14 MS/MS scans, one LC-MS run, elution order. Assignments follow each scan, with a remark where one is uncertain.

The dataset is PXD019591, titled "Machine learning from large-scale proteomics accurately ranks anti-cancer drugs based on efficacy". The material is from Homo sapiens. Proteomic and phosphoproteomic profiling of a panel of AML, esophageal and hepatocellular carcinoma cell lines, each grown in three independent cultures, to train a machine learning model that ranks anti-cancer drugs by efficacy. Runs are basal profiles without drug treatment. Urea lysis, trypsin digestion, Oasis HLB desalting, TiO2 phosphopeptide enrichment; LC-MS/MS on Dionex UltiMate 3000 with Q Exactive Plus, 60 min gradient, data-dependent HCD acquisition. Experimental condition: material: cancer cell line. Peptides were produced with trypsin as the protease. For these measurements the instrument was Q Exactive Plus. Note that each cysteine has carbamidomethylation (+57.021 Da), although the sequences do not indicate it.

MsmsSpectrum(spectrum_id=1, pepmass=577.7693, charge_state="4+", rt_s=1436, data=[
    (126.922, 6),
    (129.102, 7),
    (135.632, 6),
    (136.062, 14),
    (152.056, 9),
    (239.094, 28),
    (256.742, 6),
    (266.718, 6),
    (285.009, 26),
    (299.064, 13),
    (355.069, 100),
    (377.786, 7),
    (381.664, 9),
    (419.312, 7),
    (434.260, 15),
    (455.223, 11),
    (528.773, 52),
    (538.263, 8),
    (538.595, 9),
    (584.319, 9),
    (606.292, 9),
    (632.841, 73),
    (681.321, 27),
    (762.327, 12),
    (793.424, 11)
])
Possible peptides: {"GTHHSQNPSPGSSS[Phospho]PRPSVVGR": "45%", "GTHHSQNPSPGS[Phospho]SSPRPSVVGR": "5%", "GTHHSQNPSPGSS[Phospho]SPRPSVVGR": "5%"}
The fragments leave the site open.
Precursor neutral mass: 2307.048 Da
Ion assignments for the first candidate:
434.260,y8^2+
762.327,b7
381.664,b7^2+
584.319,y12-H3PO4^2+
632.841,y13-H3PO4^2+

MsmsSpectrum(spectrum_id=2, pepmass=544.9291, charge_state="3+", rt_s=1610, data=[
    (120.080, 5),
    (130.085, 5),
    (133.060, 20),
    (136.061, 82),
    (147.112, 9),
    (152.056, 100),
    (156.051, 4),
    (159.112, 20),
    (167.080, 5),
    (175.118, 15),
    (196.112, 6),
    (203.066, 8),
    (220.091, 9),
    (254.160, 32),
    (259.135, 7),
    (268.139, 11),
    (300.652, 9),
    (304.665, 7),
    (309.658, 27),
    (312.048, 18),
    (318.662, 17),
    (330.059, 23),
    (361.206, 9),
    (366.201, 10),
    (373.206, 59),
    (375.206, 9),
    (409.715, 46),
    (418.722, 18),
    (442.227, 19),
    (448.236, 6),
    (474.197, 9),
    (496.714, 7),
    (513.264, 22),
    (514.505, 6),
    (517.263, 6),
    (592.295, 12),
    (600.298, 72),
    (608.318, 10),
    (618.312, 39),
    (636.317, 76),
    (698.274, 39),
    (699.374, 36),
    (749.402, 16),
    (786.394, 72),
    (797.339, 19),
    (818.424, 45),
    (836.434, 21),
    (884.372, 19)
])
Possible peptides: {"RPHGSTLSVSAS[Phospho]PEK": "99%"}
PTMs: phosphorylation on S12 | Calculated mass: 1631.7668 Da | Error: -0.8 ppm | Protein match: USP6 N-terminal-like protein (USP6NL, Q92738) | Species: Homo sapiens | Precursor neutral mass: 1631.765 Da | Stretches of unproven order: R1-P2, S10-S12, P13-E14
Ion assignments:
147.112,y1
373.206,y3
698.274,y6
797.339,y7
884.372,y8
254.160,b2
196.112,b3^2+
448.236,b4
268.139,b5^2+
636.317,b6
318.662,b6^2+
749.402,b7
375.206,b7^2+
836.434,b8
418.722,b8^2+
130.085,y1-NH3
442.227,y4-H3PO4
513.264,y5-H3PO4
600.298,y6-H3PO4
300.652,y6-H3PO4^2+
699.374,y7-H3PO4
786.394,y8-H3PO4
517.263,b5-H2O
259.135,b5-H2O^2+
618.312,b6-H2O
309.658,b6-H2O^2+
366.201,b7-H2O^2+
818.424,b8-H2O
409.715,b8-H2O^2+

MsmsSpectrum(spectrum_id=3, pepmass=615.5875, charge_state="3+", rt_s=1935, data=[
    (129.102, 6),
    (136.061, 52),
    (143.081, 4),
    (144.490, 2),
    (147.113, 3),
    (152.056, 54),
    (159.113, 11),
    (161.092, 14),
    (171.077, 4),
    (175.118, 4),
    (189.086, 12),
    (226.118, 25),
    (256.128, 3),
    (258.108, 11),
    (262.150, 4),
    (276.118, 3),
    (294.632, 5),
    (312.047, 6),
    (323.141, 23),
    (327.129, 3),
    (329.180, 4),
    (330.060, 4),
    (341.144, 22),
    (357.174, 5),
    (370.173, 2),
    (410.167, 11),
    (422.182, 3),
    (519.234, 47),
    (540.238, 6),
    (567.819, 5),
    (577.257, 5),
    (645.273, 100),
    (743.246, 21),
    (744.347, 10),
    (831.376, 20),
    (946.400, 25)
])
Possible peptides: {"TSSVSNPQDSVGS[Phospho]PCSR": "99%"}
PTMs: phosphorylation on S13 | Calculated mass: 1843.7408 Da | Error: -0.1 ppm | Protein match: Paxillin (PXN, P49023) | Species: Homo sapiens | Precursor neutral mass: 1843.741 Da | Stretches of unproven order: T1-S2, V4-V11, G12-S13
Ion assignments:
175.118,y1
262.150,y2
422.182,y3
519.234,y4
743.246,y6
189.086,b2
276.118,b3
294.632,y5-H3PO4^2+
645.273,y6-H3PO4
323.141,y6-H3PO4^2+
744.347,y7-H3PO4
831.376,y8-H3PO4
946.400,y9-H3PO4
171.077,b2-H2O
258.108,b3-H2O
357.174,b4-H2O
161.092,a2
226.118,PQ internal
341.144,PQD internal

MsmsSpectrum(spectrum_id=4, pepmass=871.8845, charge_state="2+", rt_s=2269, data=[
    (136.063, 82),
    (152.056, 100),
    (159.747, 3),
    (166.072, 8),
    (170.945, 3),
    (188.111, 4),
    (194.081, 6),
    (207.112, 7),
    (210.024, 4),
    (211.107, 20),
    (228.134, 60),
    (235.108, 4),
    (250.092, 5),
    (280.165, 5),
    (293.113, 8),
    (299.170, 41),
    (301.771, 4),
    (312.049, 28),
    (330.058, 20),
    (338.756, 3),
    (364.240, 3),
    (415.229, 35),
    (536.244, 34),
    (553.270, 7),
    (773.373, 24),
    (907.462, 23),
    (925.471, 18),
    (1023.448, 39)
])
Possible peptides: {"VQAYEEPSVASS[Phospho]PNGK": "65%", "VQAYEEPSVAS[Phospho]SPNGK": "20%"}
The fragments leave the site open.
Protein match: Ribonucleases P/MRP protein subunit POP1 (POP1, Q99575) | Species: Homo sapiens | Precursor neutral mass: 1741.754 Da
Ion assignments for the first candidate:
415.229,y4
1023.448,y10
228.134,b2
299.170,b3
925.471,y10-H3PO4
773.373,y15-H3PO4^2+
211.107,b2-NH3

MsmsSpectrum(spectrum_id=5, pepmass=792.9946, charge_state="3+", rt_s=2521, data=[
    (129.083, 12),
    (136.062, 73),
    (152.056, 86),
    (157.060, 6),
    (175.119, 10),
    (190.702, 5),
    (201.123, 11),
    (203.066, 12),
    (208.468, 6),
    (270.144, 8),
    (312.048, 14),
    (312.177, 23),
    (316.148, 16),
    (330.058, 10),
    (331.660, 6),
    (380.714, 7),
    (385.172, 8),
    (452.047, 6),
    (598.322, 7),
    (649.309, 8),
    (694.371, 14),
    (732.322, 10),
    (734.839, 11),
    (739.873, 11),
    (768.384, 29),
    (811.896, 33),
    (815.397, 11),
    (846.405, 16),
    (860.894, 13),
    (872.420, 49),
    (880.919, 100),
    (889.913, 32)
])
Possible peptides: {"SDLS[Phospho]SSSGS[Phospho]LSLSHGSSSLEHR": "15%", "SDLS[Phospho]SSSGSLSLS[Phospho]HGSSSLEHR": "15%", "SDLS[Phospho]SSSGSLS[Phospho]LSHGSSSLEHR": "10%", "SDLSSS[Phospho]SGS[Phospho]LSLSHGSSSLEHR": "10%"}
The fragments leave the site open.
Precursor neutral mass: 2375.962 Da
Ion assignments for the first candidate:
175.119,y1
312.177,y2
815.397,y7
872.420,y8
203.066,b2
316.148,b3
739.873,y14-H3PO4^2+
768.384,y15-H3PO4^2+
811.896,y16-H3PO4^2+
385.172,b4-H3PO4

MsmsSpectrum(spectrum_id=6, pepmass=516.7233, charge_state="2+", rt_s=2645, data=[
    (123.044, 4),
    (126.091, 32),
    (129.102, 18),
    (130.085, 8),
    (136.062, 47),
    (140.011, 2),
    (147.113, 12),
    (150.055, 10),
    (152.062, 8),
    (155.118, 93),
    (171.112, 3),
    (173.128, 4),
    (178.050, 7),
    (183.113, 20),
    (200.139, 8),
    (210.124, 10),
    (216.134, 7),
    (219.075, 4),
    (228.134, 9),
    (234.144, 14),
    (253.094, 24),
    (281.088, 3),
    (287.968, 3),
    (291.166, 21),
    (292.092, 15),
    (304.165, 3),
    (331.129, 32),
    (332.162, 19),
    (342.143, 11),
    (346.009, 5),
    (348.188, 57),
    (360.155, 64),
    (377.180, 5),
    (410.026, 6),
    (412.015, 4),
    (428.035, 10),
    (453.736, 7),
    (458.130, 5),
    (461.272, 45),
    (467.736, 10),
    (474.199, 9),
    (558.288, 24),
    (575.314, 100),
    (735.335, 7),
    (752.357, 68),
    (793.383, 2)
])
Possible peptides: {"KPTY[Phospho]DGGSK": "60%", "KPT[Phospho]YDGGSK": "30%"}
The fragments leave the site open.
Protein match: Titin (TTN, Q8WZ42) | Species: Homo sapiens | Precursor neutral mass: 1031.432 Da
Ion assignments for the first candidate:
147.113,y1
234.144,y2
291.166,y3
348.188,y4
129.102,y1-H2O
130.085,y1-NH3
216.134,y2-H2O
467.736,precursor-H3PO4^2+

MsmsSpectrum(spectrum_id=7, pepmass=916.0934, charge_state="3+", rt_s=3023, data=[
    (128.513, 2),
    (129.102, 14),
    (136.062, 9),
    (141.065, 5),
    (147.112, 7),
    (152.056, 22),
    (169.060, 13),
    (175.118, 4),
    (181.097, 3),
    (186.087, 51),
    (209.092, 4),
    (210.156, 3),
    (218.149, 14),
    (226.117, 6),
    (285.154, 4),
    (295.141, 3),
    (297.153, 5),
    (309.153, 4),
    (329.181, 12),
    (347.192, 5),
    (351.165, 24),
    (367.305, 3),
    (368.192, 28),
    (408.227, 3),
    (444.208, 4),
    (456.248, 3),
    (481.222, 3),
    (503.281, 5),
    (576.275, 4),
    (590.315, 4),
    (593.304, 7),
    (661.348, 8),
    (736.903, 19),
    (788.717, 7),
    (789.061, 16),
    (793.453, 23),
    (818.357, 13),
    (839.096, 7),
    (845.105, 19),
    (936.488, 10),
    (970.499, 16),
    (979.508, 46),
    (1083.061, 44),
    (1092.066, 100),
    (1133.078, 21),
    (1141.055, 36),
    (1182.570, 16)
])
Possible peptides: {"ANVT[Phospho]PQSS[Phospho]SELRPTTTAALASGVEAK": "35%", "ANVT[Phospho]PQS[Phospho]SSELRPTTTAALASGVEAK": "20%", "ANVT[Phospho]PQSSS[Phospho]ELRPTTTAALASGVEAK": "20%", "ANVT[Phospho]PQSSSELRPTTT[Phospho]AALASGVEAK": "10%"}
The fragments leave the site open.
Precursor neutral mass: 2745.258 Da
Ion assignments for the first candidate:
147.112,y1
218.149,y2
347.192,y3
503.281,y5
590.315,y6
661.348,y7
736.903,y15^2+
793.453,y16^2+
1141.055,y22^2+
186.087,b2
285.154,b3
129.102,y1-H2O
329.181,y3-H2O
979.508,y20-H3PO4^2+
1092.066,y22-H3PO4^2+
1182.570,y23-H3PO4^2+
169.060,b2-NH3
368.192,b4-H3PO4
593.304,b6-H3PO4
226.117,PQ internal

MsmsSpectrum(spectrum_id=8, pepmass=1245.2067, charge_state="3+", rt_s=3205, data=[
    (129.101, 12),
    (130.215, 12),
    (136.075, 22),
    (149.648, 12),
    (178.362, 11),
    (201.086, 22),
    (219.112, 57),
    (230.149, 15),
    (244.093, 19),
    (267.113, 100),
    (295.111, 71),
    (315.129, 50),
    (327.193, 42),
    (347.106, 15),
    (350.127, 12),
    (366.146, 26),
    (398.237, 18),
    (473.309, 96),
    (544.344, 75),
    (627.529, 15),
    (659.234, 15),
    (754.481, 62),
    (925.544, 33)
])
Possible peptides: {"YMAENPTAGVVQEEEEDNLEYDS[Phospho]DGNPIAPTKK": "35%", "YMAENPT[Phospho]AGVVQEEEEDNLEYDSDGNPIAPTKK": "15%", "YMAENPTAGVVQEEEEDNLEY[Phospho]DSDGNPIAPTKK": "10%"}
The fragments leave the site open.
Precursor neutral mass: 3732.598 Da
Ion assignments for the first candidate:
473.309,y4
544.344,y5
754.481,y7
925.544,y9
295.111,b2
366.146,b3
129.101,y1-H2O
267.113,a2
201.086,AE internal
230.149,TK internal
244.093,EN internal
315.129,AEN internal
398.237,APTK internal
136.075,immonium Y

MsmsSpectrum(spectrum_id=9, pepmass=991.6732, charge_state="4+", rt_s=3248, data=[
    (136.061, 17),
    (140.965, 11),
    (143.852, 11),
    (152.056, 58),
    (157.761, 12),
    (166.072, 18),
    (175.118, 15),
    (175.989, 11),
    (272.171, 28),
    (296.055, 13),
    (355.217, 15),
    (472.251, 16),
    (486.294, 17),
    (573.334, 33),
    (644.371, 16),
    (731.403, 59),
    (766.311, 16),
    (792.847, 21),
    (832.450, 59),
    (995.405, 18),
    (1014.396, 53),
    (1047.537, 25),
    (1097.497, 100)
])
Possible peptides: {"GSVSHSECST[Phospho]PPQS[Phospho]PLNIDTLSSCSQSQTSASTLPR": "15%", "GSVSHS[Phospho]ECSTPPQS[Phospho]PLNIDTLSSCSQSQTSASTLPR": "5%", "GSVSHSECS[Phospho]TPPQS[Phospho]PLNIDTLSSCSQSQTSASTLPR": "5%", "GSVS[Phospho]HSECSTPPQS[Phospho]PLNIDTLSSCSQSQTSASTLPR": "5%"}
The fragments leave the site open.
Precursor neutral mass: 3962.664 Da
Ion assignments for the first candidate:
175.118,y1
272.171,y2
573.334,y5
644.371,y6
731.403,y7
832.450,y8
1047.537,y10
1014.396,b10-H3PO4

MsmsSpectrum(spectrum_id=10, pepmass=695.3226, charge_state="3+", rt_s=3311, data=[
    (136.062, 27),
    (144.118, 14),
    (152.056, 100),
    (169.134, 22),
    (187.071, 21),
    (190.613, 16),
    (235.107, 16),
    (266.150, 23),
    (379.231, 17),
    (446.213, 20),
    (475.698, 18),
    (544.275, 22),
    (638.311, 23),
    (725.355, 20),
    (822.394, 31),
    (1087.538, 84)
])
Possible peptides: {"DALGDSLQVPVS[Phospho]PSSTTSSR": "90%"}
PTMs: phosphorylation on S12 | Calculated mass: 2082.9471 Da | Error: -0.5 ppm | Protein match: PALM2-AKAP2 fusion protein (PALM2AKAP2, Q9Y2D5) | Species: Homo sapiens | Precursor neutral mass: 2082.946 Da | Stretches of unproven order: D1-A2, L3-S12, S15-R20
Ion assignments:
638.311,y6
725.355,y7
822.394,y8
187.071,b2
446.213,y9-H3PO4^2+
1087.538,y11-H3PO4
544.275,y11-H3PO4^2+

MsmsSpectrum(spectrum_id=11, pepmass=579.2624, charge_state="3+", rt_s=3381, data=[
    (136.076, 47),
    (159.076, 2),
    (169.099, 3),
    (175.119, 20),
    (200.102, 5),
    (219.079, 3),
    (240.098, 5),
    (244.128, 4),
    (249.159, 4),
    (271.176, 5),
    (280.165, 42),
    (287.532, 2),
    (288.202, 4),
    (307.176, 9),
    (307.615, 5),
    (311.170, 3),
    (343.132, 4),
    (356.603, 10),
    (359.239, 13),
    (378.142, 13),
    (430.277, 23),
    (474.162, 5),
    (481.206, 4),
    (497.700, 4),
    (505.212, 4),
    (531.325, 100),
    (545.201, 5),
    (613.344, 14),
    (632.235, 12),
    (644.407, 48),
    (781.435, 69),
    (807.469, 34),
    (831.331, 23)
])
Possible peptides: {"ASGEM[Oxidation]AS[Phospho]AQYITAALR": "55%", "AS[Phospho]GEM[Oxidation]ASAQYITAALR": "45%"}
The fragments leave the site open.
Protein match: Ubiquitin carboxyl-terminal hydrolase 14 (USP14, P54578) | Species: Homo sapiens | Precursor neutral mass: 1734.765 Da
Ion assignments for the first candidate:
175.119,y1
288.202,y2
359.239,y3
430.277,y4
531.325,y5
644.407,y6
807.469,y7
159.076,b2
271.176,y2-NH3
474.162,b5-H2O
545.201,b6-H2O
632.235,b7-H3PO4
831.331,b9-H3PO4
200.102,AQ internal
219.079,M[Oxidation]A internal
244.128,TAA internal
136.076,immonium Y

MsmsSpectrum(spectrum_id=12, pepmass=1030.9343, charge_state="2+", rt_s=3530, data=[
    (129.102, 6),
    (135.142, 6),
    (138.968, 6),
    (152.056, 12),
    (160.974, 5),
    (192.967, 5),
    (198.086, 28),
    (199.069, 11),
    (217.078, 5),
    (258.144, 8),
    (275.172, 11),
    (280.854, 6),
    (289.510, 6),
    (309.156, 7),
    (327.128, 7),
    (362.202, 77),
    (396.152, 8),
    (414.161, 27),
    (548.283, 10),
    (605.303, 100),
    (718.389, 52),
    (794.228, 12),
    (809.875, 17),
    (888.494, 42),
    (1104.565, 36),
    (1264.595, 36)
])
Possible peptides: {"DTQS[Phospho]PSTCSEGLLGWSQK": "95%"}
PTMs: phosphorylation on S4 | Calculated mass: 2059.8558 Da | Error: -0.9 ppm | Protein match: 182 kDa tankyrase-1-binding protein (TNKS1BP1, Q9C0C2) | Species: Homo sapiens | Precursor neutral mass: 2059.854 Da | Stretches of unproven order: D1-T2, Q3-T7, S9-E10, G11-L12, Q17-K18
Ion assignments:
275.172,y2
362.202,y3
548.283,y4
605.303,y5
718.389,y6
888.494,y8
1104.565,y10
1264.595,y11
217.078,b2
129.102,y1-H2O
258.144,y2-NH3
809.875,y15-H3PO4^2+
199.069,b2-H2O
327.128,b3-H2O
414.161,b4-H3PO4

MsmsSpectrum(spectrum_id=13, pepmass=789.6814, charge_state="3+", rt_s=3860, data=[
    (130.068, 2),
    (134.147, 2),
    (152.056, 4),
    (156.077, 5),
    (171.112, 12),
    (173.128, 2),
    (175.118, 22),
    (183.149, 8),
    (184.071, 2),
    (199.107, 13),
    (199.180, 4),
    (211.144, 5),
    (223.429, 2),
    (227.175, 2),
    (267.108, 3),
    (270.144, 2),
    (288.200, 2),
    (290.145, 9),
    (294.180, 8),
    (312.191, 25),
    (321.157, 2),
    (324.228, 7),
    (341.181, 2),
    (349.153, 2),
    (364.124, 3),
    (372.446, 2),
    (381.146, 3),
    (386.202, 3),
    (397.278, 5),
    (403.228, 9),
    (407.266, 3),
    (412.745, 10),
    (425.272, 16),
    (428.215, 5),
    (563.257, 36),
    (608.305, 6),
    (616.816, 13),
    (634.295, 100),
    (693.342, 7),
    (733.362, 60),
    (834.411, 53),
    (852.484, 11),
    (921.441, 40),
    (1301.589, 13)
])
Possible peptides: {"TPLLSS[Phospho]LSATS[Phospho]NNSTVACIDR": "25%", "TPLLSSLS[Phospho]ATS[Phospho]NNSTVACIDR": "20%", "TPLLS[Phospho]SLSATS[Phospho]NNSTVACIDR": "15%", "TPLLSS[Phospho]LSAT[Phospho]SNNSTVACIDR": "10%"}
The fragments leave the site open.
Precursor neutral mass: 2366.022 Da
Ion assignments for the first candidate:
175.118,y1
290.145,y2
403.228,y3
563.257,y4
634.295,y5
733.362,y6
834.411,y7
921.441,y8
199.107,b2
312.191,b3
425.272,b4
386.202,y3-NH3
294.180,b3-H2O
407.266,b4-H2O
852.484,b9-H3PO4
171.112,a2
397.278,a4
183.149,PL-CO internal
199.180,LL-CO internal
211.144,PL internal
227.175,LL internal
324.228,PLL internal

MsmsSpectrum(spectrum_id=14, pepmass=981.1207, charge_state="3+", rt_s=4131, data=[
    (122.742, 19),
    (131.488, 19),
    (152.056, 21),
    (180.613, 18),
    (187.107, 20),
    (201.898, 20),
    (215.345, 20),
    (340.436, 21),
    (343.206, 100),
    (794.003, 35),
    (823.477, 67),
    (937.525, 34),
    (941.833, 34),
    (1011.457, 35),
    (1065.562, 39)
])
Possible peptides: {"SVTDYDFAPFLNNS[Phospho]PQQNPAAQIPAR": "40%", "SVTDY[Phospho]DFAPFLNNSPQQNPAAQIPAR": "15%", "SVT[Phospho]DYDFAPFLNNSPQQNPAAQIPAR": "5%"}
The fragments leave the site open.
Precursor neutral mass: 2940.340 Da
Ion assignments for the first candidate:
343.206,y3
823.477,y8
937.525,y9
1065.562,y10
187.107,b2